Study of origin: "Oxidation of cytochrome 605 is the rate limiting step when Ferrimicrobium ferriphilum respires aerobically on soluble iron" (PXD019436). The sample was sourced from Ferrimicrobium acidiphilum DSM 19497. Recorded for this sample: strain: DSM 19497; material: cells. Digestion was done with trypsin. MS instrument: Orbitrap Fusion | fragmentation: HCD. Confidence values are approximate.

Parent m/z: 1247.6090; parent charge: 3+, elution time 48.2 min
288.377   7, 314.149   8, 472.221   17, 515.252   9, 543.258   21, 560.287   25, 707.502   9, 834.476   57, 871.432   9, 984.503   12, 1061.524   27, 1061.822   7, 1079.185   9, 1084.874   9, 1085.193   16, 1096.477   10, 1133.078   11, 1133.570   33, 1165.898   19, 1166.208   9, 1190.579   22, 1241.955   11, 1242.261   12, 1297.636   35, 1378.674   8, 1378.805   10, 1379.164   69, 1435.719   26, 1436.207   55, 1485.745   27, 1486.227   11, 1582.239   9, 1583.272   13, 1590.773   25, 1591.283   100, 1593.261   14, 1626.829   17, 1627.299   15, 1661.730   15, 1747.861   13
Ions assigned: y(7) 834.476; y(21)²⁺ 1133.078; y(22)²⁺ 1190.579; y(24)²⁺ 1297.636; y(25)²⁺ 1379.164; y(26)²⁺ 1435.719; y(29)²⁺ 1591.283; y(30)²⁺ 1626.829; y(33)²⁺ 1747.861; b(6) 560.287; b(9) 871.432; b(10) 984.503; b(16) 1590.773; b(5)-NH3 472.221; b(6)-NH3 543.258; precursor-NH3³⁺ 1241.955; internal AGNA 314.149
Sequence: FVAGNAPDVIYVN(deam)N(deam)GGESSTFMADHVLVPLNSYIK
Probability: 80%
Measured neutral mass: 3739.805 Da